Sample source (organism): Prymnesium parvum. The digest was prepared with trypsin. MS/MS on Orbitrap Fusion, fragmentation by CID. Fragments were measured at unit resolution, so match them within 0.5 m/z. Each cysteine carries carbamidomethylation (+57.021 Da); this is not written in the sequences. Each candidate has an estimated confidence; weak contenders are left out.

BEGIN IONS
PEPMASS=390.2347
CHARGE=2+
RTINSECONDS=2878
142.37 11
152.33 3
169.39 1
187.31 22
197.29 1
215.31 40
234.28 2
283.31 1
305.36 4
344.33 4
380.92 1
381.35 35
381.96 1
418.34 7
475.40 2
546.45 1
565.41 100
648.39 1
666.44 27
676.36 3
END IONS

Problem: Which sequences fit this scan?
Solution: ITFIASK
Conf.: 0.99

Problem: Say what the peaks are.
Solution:
| m/z | ion |
|---|---|
| 234.28 | y2+ |
| 305.36 | y3+ |
| 418.34 | y4+ |
| 565.41 | y5+ |
| 666.44 | y6+ |
| 215.31 | b2+ |
| 475.40 | b4+ |
| 546.45 | b5+ |
| 344.33 | b3-H2O+ |
| 187.31 | a2+ |
| 381.35 | parent-H2O++ |